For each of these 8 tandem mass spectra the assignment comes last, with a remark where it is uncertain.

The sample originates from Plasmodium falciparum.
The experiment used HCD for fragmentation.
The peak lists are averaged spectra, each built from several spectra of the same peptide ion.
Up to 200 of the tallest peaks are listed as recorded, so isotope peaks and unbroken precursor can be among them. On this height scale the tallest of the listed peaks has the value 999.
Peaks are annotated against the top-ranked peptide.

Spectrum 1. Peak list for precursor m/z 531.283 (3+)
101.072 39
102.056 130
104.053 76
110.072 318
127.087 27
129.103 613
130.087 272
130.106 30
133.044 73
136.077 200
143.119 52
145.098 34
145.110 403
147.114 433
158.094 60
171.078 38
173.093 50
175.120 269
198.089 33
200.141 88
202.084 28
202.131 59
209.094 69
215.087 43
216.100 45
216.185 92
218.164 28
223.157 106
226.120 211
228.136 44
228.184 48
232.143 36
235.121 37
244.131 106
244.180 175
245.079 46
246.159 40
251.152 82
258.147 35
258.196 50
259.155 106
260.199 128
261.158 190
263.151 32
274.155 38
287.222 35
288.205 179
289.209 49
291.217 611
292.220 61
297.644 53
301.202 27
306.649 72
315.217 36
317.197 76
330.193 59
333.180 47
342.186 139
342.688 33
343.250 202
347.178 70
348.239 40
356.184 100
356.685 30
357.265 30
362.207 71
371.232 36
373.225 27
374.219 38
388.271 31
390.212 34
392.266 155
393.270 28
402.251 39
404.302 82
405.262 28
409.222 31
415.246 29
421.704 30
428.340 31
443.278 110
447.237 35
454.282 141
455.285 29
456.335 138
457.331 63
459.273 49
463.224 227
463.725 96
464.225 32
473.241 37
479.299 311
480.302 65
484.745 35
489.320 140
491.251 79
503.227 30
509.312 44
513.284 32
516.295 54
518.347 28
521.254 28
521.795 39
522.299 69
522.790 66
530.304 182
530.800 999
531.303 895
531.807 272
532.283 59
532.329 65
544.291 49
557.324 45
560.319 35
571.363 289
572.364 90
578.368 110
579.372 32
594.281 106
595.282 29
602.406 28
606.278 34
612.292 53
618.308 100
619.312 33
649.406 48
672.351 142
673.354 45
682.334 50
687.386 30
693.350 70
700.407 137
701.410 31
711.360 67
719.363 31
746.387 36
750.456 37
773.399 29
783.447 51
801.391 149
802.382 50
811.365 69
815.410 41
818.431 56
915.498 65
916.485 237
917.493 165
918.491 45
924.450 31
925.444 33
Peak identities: y1 +K[iTRAQ4plex] 291.217 | y2 +T 392.266 | y3 +S 479.299 | y4 +V 578.368 | y5 +A 649.406 | y6 +T 750.456 | b1 +[iTRAQ4plex]-E 274.155 | b5 612.292 | b5(2+) 306.649 | b6 +V 711.360 | b6(2+) 356.184 | b7(2+) +M 421.704 | b5-H2O 594.281 | b5-H2O(2+) 297.644 | b6-H2O 693.350 | b6-H2O(2+) 347.178 | b8-H2O 925.444 | b8-H2O(2+) 463.224 | a1 246.159 | GGS internal 202.084 | GSV-H2O internal 226.120 | GSV internal 244.131 | AVS internal 258.147 | imm. E 102.056 | imm. M 104.053 | imm. H 110.072 | tag ion 145.110 | y1 iso1 292.220 | b6(2+) iso1 356.685 | y2 iso1 393.270 | b8-H2O(2+) iso1 463.725 | b8-H2O(2+) iso2 464.225 | y3 iso1 480.302 | y4 iso1 579.372 | b5-H2O iso1 595.282
Candidate peptides:
#1 [iTRAQ4plex]-EHGGSVMTAVSTK[iTRAQ4plex], probability 99%
Modifications: an iTRAQ 4-plex tag on the N-terminus and an iTRAQ 4-plex tag on K13 | Molecular formula: C61[13C]6H114N18[15N]2O22S | Residues the ladder does not order: H2-S5

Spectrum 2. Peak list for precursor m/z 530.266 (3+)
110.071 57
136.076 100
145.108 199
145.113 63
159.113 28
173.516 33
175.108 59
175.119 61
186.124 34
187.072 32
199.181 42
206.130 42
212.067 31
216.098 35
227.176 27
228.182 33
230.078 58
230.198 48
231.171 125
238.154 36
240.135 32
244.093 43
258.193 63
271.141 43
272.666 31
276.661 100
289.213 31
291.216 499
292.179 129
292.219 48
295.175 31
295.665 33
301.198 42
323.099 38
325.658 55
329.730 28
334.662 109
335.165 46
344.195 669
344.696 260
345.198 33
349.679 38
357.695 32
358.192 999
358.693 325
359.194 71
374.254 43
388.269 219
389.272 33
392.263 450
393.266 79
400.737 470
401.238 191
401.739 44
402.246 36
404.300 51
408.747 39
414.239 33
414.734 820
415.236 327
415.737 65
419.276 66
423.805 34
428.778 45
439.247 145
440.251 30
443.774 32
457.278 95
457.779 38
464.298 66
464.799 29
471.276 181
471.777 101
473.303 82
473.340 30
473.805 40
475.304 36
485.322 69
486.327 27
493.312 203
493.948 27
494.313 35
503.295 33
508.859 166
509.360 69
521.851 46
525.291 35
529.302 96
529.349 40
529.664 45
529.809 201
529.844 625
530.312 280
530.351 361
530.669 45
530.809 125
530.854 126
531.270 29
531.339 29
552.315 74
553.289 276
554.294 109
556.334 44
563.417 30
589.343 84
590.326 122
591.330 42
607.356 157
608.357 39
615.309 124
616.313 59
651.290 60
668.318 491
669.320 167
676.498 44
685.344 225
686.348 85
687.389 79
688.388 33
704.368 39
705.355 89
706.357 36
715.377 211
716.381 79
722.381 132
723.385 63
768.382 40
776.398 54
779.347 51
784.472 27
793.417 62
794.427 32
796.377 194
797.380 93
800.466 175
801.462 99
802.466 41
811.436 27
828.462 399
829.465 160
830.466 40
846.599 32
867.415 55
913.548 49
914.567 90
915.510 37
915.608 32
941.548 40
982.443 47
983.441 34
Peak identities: y1 +K[iTRAQ4plex] 291.216 | y2 +T 392.263 | y3 +T 493.312 | y4 +N 607.356 | y5 +D 722.381 | y6 +A 793.417 | b1 +[iTRAQ4plex]-F 292.179 | b2 +F 439.247 | b3 +N 553.289 | b4 +D 668.318 | b5 +Q 796.377 | b6 +A 867.415 | b7 +D 982.443 | y2-H2O 374.254 | y3-H2O 475.304 | y3-H2O(2+) 238.154 | y4-H2O 589.343 | y4-NH3 590.326 | y4-H2O(2+) 295.175 | y4-NH3(2+) 295.665 | y5-H2O 704.368 | y5-NH3 705.355 | y6-NH3 776.398 | b4-NH3 651.290 | b5-NH3 779.347 | a3 525.291 | a5 768.382 | tag ion 145.108 | y1 iso1 292.219 | y2 iso1 393.266 | b2 iso1 440.251 | y3 iso1 494.313 | b3 iso1 554.294 | y4-NH3 iso1 591.330 | y4 iso1 608.357 | b4 iso1 669.320 | y5-NH3 iso1 706.357 | y5 iso1 723.385 | y6 iso1 794.427 | b5 iso1 797.380 | b7 iso1 983.441
Candidate peptides:
#1 [iTRAQ4plex]-FFNDQADNTTK[iTRAQ4plex], probability 99%
Modifications: an iTRAQ 4-plex tag on the N-terminus and an iTRAQ 4-plex tag on K11 | Molecular formula: C64[13C]6H105N17[15N]2O23 | Residues the ladder does not order: none

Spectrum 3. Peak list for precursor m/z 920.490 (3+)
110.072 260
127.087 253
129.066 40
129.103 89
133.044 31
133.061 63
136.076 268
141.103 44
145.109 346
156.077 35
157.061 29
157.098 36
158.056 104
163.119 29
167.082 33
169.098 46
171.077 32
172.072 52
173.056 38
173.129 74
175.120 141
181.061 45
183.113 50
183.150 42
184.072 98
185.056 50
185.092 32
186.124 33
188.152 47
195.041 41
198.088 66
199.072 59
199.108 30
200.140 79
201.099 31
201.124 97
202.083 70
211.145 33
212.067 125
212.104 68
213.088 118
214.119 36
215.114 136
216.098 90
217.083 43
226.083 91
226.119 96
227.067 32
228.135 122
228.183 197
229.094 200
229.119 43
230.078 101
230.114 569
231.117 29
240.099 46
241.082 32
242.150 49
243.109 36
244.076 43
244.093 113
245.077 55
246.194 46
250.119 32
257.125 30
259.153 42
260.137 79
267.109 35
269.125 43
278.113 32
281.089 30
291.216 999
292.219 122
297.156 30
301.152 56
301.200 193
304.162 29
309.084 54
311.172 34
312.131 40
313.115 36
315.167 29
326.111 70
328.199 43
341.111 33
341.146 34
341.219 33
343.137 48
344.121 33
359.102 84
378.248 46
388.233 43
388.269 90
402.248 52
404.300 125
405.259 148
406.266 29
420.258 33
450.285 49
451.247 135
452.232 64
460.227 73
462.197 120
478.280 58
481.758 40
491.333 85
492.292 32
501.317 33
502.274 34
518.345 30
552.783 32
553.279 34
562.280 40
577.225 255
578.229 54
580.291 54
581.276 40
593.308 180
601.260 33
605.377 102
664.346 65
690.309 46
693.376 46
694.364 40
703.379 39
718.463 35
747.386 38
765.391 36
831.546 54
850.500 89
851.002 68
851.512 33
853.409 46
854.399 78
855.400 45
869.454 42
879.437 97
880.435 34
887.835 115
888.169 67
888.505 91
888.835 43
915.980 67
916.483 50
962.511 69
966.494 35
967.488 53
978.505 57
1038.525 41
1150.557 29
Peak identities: y1 +K[iTRAQ4plex] 291.216 | y2 +L 404.300 | y3 +S 491.333 | y4 +N 605.377 | y5 +I 718.463 | y6 +L 831.546 | b1 +[iTRAQ4plex]-D 260.137 | b3 +SD 462.197 | b4 +D 577.225 | b5 +I 690.309 | b6 +K[iTRAQ4plex] 962.511 | b6(2+) 481.758 | y13-H3PO4(2+) 850.500 | b13-H3PO4(2+) 915.980 | precursor-H3PO4(3+) 887.835 | INS-H2O internal 297.156 | INS internal 315.167 | LIN internal 341.219 | DIK[iTRAQ4plex] internal 501.317 | tag ion 145.109 | y1 iso1 292.219 | b4 iso1 578.229 | y13-H3PO4(2+) iso1 851.002 | y13-H3PO4(2+) iso2 851.512 | precursor-H3PO4(3+) iso1 888.169 | precursor-H3PO4(3+) iso2 888.505 | precursor-H3PO4(3+) iso3 888.835 | b13-H3PO4(2+) iso1 916.483
Candidate peptides:
#1 [iTRAQ4plex]-DSDDIK[iTRAQ4plex]PS[Phospho]VSK[iTRAQ4plex]EDLINSLK[iTRAQ4plex], probability 50%
#2 [iTRAQ4plex]-DSDDIK[iTRAQ4plex]PSVS[Phospho]K[iTRAQ4plex]EDLINSLK[iTRAQ4plex], probability 45%

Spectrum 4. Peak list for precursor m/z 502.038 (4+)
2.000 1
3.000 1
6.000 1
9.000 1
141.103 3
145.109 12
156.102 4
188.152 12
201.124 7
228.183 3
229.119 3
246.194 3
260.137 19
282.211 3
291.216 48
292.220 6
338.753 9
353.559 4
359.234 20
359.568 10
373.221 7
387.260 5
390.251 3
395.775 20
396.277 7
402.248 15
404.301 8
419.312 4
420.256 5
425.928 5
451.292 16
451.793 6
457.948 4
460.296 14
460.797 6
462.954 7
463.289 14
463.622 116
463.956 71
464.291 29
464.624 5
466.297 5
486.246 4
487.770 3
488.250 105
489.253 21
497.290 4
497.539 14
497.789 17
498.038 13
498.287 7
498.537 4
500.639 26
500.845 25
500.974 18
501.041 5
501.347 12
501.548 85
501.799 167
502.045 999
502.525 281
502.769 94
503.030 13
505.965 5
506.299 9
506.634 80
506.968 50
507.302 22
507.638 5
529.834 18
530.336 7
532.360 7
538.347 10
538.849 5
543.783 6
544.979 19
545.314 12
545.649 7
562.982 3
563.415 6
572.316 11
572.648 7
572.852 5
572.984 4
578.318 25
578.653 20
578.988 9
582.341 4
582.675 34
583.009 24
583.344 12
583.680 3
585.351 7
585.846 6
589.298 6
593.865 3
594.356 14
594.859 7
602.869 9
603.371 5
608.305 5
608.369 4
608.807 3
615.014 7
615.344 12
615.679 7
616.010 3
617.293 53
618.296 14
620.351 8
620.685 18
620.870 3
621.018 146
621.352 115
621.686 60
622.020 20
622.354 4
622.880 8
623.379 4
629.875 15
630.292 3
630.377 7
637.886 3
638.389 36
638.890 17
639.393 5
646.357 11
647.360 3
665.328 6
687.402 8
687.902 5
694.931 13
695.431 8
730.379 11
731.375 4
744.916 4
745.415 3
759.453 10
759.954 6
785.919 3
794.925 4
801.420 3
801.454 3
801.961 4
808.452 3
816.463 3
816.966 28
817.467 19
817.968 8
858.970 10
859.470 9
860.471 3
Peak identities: y1 +K[iTRAQ4plex] 291.216 | y2 +K[iTRAQ4plex] 563.415 | y2(2+) 282.211 | y3(2+) +L 338.753 | y4(2+) +N 395.775 | y5(2+) +E 460.296 | y6(2+) +R 538.347 | y6(3+) 359.234 | y7(2+) +E 602.869 | y7(3+) 402.248 | y8(2+) +A 638.389 | y8(3+) 425.928 | y9(2+) +L 694.931 | y9(3+) 463.622 | y10(2+) +E 759.453 | y10(3+) 506.634 | y11(2+) +D 816.966 | y11(3+) 544.979 | y12(3+) +I 582.675 | b1 +[iTRAQ4plex]-D 260.137 | b2 +I 373.221 | b3 +D 488.250 | b4 +E 617.293 | b5 +L 730.379 | b6 +A 801.420 | b8(2+) +ER 543.783 | b9(2+) +E 608.305 | b10(2+) +N 665.328 | b12(3+) +LK[iTRAQ4plex] 572.316 | y4-NH3(2+) 387.260 | y5-H2O(2+) 451.292 | y6-NH3(2+) 529.834 | y7-H2O(2+) 593.865 | y7-NH3(2+) 594.356 | y8-NH3(2+) 629.875 | y11-NH3(2+) 808.452 | a4 589.298 | precursor-H2O(4+) 497.539 | precursor-NH3(4+) 497.789 | precursor(4+) 502.045 | ID-CO internal 201.124 | ID internal 229.119 | tag ion 145.109 | y1 iso1 292.220 | y6(3+) iso1 359.568 | y4(2+) iso1 396.277 | y5-H2O(2+) iso1 451.793 | y5(2+) iso1 460.797 | y9(3+) iso1 463.956 | y9(3+) iso2 464.291 | y9(3+) iso3 464.624 | b3 iso1 489.253 | precursor-NH3(4+) iso1 498.038 | precursor-NH3(4+) iso2 498.287 | precursor-NH3(4+) iso3 498.537 | y10(3+) iso1 506.968 | y10(3+) iso2 507.302 | y10(3+) iso3 507.638 | y6-NH3(2+) iso1 530.336 | y6(2+) iso1 538.849 | y11(3+) iso1 545.314 | y11(3+) iso2 545.649 | b12(3+) iso1 572.648 | b12(3+) iso2 572.984 | y12(3+) iso1 583.009 | y12(3+) iso2 583.344 | y12(3+) iso3 583.680 | y7-NH3(2+) iso1 594.859 | y7(2+) iso1 603.371 | b9(2+) iso1 608.807 | b4 iso1 618.296 | y8-NH3(2+) iso1 630.377 | y8(2+) iso1 638.890 | y8(2+) iso2 639.393 | y9(2+) iso1 695.431 | b5 iso1 731.375 | y10(2+) iso1 759.954 | y11(2+) iso1 817.467 | y11(2+) iso2 817.968
Candidate peptides:
#1 [iTRAQ4plex]-DIDELAERENLK[iTRAQ4plex]K[iTRAQ4plex], probability 99%
Modifications: an iTRAQ 4-plex tag on the N-terminus, an iTRAQ 4-plex tag on K12 and an iTRAQ 4-plex tag on K13 | Molecular formula: C78[13C]9H149N22[15N]3O28 | Residues the ladder does not order: none

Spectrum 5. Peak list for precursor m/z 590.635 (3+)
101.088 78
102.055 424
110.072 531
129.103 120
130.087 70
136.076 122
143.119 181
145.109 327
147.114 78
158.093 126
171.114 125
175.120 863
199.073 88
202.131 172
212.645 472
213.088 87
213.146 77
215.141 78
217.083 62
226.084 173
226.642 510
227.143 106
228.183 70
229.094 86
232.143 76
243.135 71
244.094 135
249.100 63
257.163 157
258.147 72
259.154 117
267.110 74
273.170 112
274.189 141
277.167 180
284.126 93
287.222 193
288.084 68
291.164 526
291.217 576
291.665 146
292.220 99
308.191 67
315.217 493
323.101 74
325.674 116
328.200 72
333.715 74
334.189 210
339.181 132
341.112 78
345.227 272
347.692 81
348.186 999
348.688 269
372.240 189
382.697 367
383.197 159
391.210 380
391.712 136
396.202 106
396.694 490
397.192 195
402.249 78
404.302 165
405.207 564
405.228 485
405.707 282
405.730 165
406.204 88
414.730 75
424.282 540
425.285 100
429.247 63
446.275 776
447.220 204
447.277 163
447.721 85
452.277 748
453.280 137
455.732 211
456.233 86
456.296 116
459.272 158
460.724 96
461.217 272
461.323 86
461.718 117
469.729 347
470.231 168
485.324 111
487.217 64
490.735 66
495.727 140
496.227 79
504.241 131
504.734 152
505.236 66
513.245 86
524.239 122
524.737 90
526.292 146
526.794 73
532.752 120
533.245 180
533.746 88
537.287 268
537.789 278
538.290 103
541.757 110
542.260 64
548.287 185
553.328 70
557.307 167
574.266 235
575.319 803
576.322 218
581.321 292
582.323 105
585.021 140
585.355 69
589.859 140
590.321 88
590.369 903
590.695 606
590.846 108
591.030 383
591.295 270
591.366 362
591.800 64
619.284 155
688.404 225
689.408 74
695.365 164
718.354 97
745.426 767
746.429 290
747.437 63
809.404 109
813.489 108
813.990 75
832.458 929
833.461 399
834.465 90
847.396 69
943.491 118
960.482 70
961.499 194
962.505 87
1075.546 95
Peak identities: y1 +R 175.120 | y2 +V 274.189 | y3 +A 345.227 | y4 +T 446.275 | y5 +E 575.319 | y6 +L 688.404 | y7 +G 745.426 | y8 +S 832.458 | y9 +E 961.499 | y10 +N 1075.546 | b1 +[iTRAQ4plex]-G 202.131 | b2 +L 315.217 | b3 +H 452.277 | b3(2+) 226.642 | b4 +E 581.321 | b4(2+) 291.164 | b5 +N 695.365 | b5(2+) 348.186 | b6 +N 809.404 | b6(2+) 405.207 | b7(2+) +E 469.729 | b8(2+) +S 513.245 | b9(2+) +G 541.757 | y1-NH3 158.093 | y2-NH3 257.163 | y3-NH3 328.200 | y4-NH3 429.247 | y5-H2O 557.307 | y9-H2O 943.491 | b5-H2O(2+) 339.181 | b6-H2O(2+) 396.202 | b6-NH3(2+) 396.694 | b7-H2O(2+) 460.724 | b7-NH3(2+) 461.217 | b8-H2O(2+) 504.241 | b8-NH3(2+) 504.734 | b9-H2O(2+) 532.752 | b9-NH3(2+) 533.245 | a2 287.222 | a3 424.282 | a4 553.328 | GL-CO internal 143.119 | GL internal 171.114 | ES-H2O internal 199.073 | LE-CO internal 215.141 | ES internal 217.083 | EN-H2O internal 226.084 | NN internal 229.094 | LE internal 243.135 | EN internal 244.094 | HE-H2O internal 249.100 | SGL internal 258.147 | HE internal 267.110 | imm. E 102.055 | imm. H 110.072 | tag ion 145.109 | b3(2+) iso1 227.143 | b4(2+) iso1 291.665 | b5(2+) iso1 348.688 | b6-NH3(2+) iso1 397.192 | b6(2+) iso1 405.707 | b6(2+) iso2 406.204 | a3 iso1 425.285 | y4 iso1 447.277 | b3 iso1 453.280 | b7-NH3(2+) iso1 461.718 | b7(2+) iso1 470.231 | b8-NH3(2+) iso1 505.236 | b9-NH3(2+) iso1 533.746 | b9(2+) iso1 542.260 | y5 iso1 576.322 | b4 iso1 582.323 | y6 iso1 689.408 | y7 iso1 746.429 | y7 iso2 747.437 | y8 iso1 833.461 | y8 iso2 834.465 | y9 iso1 962.505
Candidate peptides:
#1 [iTRAQ4plex]-GLHENNESGLETAVR, probability 99%
Modifications: an iTRAQ 4-plex tag on the N-terminus | Molecular formula: C70[13C]3H120N23[15N]O27 | Residues the ladder does not order: none

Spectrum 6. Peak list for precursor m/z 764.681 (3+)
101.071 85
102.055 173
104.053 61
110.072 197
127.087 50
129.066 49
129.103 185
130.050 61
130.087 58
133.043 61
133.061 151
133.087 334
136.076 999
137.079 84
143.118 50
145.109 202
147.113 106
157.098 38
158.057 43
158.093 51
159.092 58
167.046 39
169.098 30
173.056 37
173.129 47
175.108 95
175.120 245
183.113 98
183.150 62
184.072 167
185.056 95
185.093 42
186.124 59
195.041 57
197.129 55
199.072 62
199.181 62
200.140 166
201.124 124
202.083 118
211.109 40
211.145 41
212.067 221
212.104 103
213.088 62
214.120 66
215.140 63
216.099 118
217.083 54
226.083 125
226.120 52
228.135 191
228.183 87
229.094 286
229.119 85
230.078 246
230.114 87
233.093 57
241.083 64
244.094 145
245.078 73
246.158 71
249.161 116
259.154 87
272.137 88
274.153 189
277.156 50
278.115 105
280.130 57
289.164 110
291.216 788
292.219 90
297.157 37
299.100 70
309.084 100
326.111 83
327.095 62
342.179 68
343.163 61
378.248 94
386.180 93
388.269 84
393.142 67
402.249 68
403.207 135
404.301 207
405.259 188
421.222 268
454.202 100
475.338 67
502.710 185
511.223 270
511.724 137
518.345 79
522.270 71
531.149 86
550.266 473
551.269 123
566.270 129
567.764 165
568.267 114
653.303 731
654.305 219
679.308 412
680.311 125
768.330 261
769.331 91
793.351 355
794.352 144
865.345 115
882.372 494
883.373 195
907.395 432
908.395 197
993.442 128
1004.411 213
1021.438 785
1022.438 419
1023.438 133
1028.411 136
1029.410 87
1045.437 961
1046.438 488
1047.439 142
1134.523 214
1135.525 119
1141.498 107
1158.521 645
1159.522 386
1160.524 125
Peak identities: y1 +R 175.120 | y2 +N 289.164 | y3 +N 403.207 | y4 +Y 566.270 | y5 +S 653.303 | y6 +D 768.330 | y7 +N 882.372 | y8 +Y 1045.437 | y9 +I 1158.521 | b1 +[iTRAQ4plex]-E 274.153 | b2 +F 421.222 | b3 +E 550.266 | b4 +E 679.308 | b5 +N 793.351 | b6 +N 907.395 | b7 +N 1021.438 | b8 +I 1134.523 | y1-NH3 158.093 | y2-NH3 272.137 | y3-NH3 386.180 | y7-NH3 865.345 | y8-NH3 1028.411 | y9-NH3 1141.498 | b7-NH3 1004.411 | a1 246.158 | a3 522.270 | a7 993.442 | NI-CO internal 200.140 | ND-CO internal 202.083 | EN-CO internal 216.099 | EN-H2O internal 226.083 | NI internal 228.135 | NN internal 229.094 | ND internal 230.078 | EN internal 244.094 | IY-CO internal 249.161 | IY internal 277.156 | YN internal 278.115 | NNI internal 342.179 | YND internal 393.142 | imm. E 102.055 | imm. Y 136.076 | tag ion 145.109 | imm. Y iso1 137.079 | b3 iso1 551.269 | y5 iso1 654.305 | b4 iso1 680.311 | y6 iso1 769.331 | b5 iso1 794.352 | y7 iso1 883.373 | b6 iso1 908.395 | b7 iso1 1022.438 | b7 iso2 1023.438 | y8-NH3 iso1 1029.410 | y8 iso1 1046.438 | y8 iso2 1047.439 | b8 iso1 1135.525 | y9 iso1 1159.522 | y9 iso2 1160.524
Candidate peptides:
#1 [iTRAQ4plex]-EFEENNNIIYNDSYNNR, probability 99%
Modifications: an iTRAQ 4-plex tag on the N-terminus | Molecular formula: C95[13C]3H142N27[15N]O36 | Residues the ladder does not order: none

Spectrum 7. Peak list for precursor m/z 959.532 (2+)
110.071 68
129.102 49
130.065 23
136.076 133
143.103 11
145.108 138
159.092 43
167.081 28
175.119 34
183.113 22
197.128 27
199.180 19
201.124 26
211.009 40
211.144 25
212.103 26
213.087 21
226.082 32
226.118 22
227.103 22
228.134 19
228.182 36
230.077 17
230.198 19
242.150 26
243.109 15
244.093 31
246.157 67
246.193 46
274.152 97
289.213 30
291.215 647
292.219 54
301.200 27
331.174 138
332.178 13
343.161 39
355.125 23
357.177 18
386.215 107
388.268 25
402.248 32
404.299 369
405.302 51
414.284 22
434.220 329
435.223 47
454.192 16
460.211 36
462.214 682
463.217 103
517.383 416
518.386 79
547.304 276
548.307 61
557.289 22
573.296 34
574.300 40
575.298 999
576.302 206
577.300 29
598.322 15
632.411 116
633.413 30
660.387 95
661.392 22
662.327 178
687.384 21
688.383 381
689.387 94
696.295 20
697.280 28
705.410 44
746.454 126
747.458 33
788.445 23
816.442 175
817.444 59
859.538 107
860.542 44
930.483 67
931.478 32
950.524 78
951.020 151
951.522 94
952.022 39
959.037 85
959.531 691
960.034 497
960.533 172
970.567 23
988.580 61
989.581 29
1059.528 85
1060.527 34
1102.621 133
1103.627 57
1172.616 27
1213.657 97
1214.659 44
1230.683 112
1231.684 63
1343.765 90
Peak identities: y1 +K[iTRAQ4plex] 291.215 | y2 +L 404.299 | y3 +L 517.383 | y4 +D 632.411 | y5 +N 746.454 | y6 +L 859.538 | y7 +E 988.580 | y8 +N 1102.621 | y9 +Q 1230.683 | y10 +I 1343.765 | b1 +[iTRAQ4plex]-E 274.152 | b2 +G 331.174 | b3 +M 462.214 | b4 +L 575.298 | b5 +I 688.383 | b6 +Q 816.442 | b7 +N 930.483 | b8 +E 1059.528 | b9 +L 1172.616 | y7-H2O 970.567 | y9-NH3 1213.657 | b4-H2O 557.289 | a1 246.157 | a3 434.220 | a4 547.304 | a5 660.387 | a6 788.445 | precursor-H2O(2+) 950.524 | precursor-NH3(2+) 951.020 | precursor(2+) 959.531 | NE-H2O internal 226.082 | LN internal 228.134 | ND internal 230.077 | IQ internal 242.150 | QN internal 243.109 | NE internal 244.093 | LND internal 343.161 | NEL internal 357.177 | tag ion 145.108 | y1 iso1 292.219 | b2 iso1 332.178 | y2 iso1 405.302 | a3 iso1 435.223 | b3 iso1 463.217 | y3 iso1 518.386 | a4 iso1 548.307 | b4 iso1 576.302 | b4 iso2 577.300 | y4 iso1 633.413 | a5 iso1 661.392 | b5 iso1 689.387 | y5 iso1 747.458 | b6 iso1 817.444 | y6 iso1 860.542 | b7 iso1 931.478 | precursor-NH3(2+) iso1 951.522 | precursor-NH3(2+) iso2 952.022 | precursor(2+) iso1 960.034 | precursor(2+) iso2 960.533 | y7 iso1 989.581 | b8 iso1 1060.527 | y8 iso1 1103.627 | y9-NH3 iso1 1214.659 | y9 iso1 1231.684
Candidate peptides:
#1 [iTRAQ4plex]-EGMLIQNELNDLLK[iTRAQ4plex], probability 99%
Modifications: an iTRAQ 4-plex tag on the N-terminus and an iTRAQ 4-plex tag on K14 | Molecular formula: C78[13C]6H144N20[15N]2O26S | Residues the ladder does not order: none

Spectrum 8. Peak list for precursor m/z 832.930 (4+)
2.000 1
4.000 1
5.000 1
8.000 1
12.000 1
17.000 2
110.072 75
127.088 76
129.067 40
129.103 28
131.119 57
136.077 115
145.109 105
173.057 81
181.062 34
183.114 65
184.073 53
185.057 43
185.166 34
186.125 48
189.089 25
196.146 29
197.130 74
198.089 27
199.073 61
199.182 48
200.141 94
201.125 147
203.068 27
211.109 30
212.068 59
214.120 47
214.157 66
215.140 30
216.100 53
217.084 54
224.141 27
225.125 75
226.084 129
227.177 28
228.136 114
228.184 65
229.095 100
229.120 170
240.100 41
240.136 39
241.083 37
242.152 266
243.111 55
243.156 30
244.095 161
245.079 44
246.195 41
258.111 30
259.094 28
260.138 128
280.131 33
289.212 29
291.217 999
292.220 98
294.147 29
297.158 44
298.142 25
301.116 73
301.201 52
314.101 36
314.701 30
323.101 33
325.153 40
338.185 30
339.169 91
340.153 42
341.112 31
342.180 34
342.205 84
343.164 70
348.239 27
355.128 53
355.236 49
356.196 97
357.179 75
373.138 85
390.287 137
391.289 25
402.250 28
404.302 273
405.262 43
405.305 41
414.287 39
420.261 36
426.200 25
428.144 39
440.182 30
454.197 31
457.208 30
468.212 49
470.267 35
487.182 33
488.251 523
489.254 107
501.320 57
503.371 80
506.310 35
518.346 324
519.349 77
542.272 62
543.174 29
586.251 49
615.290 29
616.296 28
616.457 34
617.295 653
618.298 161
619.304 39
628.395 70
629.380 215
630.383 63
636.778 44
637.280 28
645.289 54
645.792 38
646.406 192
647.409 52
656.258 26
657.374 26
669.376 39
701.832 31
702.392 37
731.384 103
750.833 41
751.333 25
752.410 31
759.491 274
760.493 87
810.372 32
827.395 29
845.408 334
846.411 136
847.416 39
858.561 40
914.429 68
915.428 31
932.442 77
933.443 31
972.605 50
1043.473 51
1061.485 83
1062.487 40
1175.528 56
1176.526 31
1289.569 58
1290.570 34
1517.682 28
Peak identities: y1 +K[iTRAQ4plex] 291.217 | y2 +I 404.302 | y3 +N 518.346 | y4 +Q 646.406 | y5 +L 759.491 | y6 +V 858.561 | y7 +N 972.605 | b1 +[iTRAQ4plex]-D 260.138 | b3 +LD 488.251 | b4 +E 617.295 | b6 +ID 845.408 | b7 +S 932.442 | b8 +E 1061.485 | b9 +N 1175.528 | b10 +N 1289.569 | b12 +ID 1517.682 | y3-NH3 501.320 | y4-H2O 628.395 | y4-NH3 629.380 | b6-H2O 827.395 | b7-H2O 914.429 | b8-H2O 1043.473 | DS-H2O internal 185.057 | NV-CO internal 186.125 | SE-CO internal 189.089 | SE-H2O internal 199.073 | II-CO internal 199.182 | NI-CO internal 200.141 | LD-CO internal 201.125 | DS internal 203.068 | NV internal 214.120 | IQ-CO internal 214.157 | EN-CO internal 216.100 | SE internal 217.084 | EN-H2O internal 226.084 | II internal 227.177 | NI internal 228.136 | NN internal 229.095 | LD internal 229.120 | EE-H2O internal 241.083 | IQ internal 242.152 | QN internal 243.111 | EN internal 244.095 | DE internal 245.079 | EE internal 259.094 | LNE-H2O internal 339.169 | NNI internal 342.180 | IDI internal 342.205 | NID internal 343.164 | NEE-H2O internal 355.128 | IIQ internal 355.236 | QLN internal 356.196 | LNE internal 357.179 | NEE internal 373.138 | NNID internal 457.208 | DIIQ internal 470.267 | NEEN internal 487.182 | tag ion 145.109 | IQ internal iso1 243.156 | y1 iso1 292.220 | y2 iso1 405.305 | b3 iso1 489.254 | y3 iso1 519.349 | b4 iso1 618.298 | b4 iso2 619.304 | y4-NH3 iso1 630.383 | y4 iso1 647.409 | y5 iso1 760.493 | b6 iso1 846.411 | b6 iso2 847.416 | b7-H2O iso1 915.428 | b7 iso1 933.443 | b8 iso1 1062.487 | b9 iso1 1176.526 | b10 iso1 1290.570
Candidate peptides:
#1 [iTRAQ4plex]-DLDEIDSENNIDIIQLNEENVLQNIK[iTRAQ4plex], probability 99%
Modifications: an iTRAQ 4-plex tag on the N-terminus and an iTRAQ 4-plex tag on K26 | Molecular formula: C136[13C]6H234N36[15N]2O53 | Residues the ladder does not order: L2-D3, I5-D6, I11-D12, I13-E19